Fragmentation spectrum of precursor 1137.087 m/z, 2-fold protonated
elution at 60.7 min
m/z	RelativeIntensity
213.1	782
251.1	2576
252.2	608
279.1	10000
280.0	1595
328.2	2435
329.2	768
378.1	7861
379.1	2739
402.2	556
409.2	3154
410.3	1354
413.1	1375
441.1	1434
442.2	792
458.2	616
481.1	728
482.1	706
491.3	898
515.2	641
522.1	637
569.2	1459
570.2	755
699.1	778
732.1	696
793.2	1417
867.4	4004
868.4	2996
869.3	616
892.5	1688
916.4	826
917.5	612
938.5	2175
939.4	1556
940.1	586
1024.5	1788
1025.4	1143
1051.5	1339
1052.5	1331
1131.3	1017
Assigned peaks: 409.2 y3 | 867.4 y7 | 938.5 y8 | 1051.5 y9 | 279.1 b2 | 378.1 b3 | 491.3 b4 | 251.1 a2 | 379.1 b3 M+1 | 939.4 y8 M+1
Best match: DYVIPDDIQYLAPFTLPHR
Match probability: 0.90
Modified residues: none | Chemical formula: C107H157N25O30 | Intensity explained: 53% | Bond coverage: 7 of 18 | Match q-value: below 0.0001 | Species: Bacillus subtilis | Observed mass: 2272.159 Da | Order not fixed by the main ion series: D1-Y2, P5-Y10, P13-L16, P17-R19

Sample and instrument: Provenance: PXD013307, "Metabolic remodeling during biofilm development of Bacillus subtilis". Origin (species): Bacillus subtilis subsp. subtilis NCIB 3610 = ATCC 6051 = DSM 10. Digestion was done with trypsin. For these spectra the fragmentation method was HCD. Fragment tolerance: 0.5 m/z.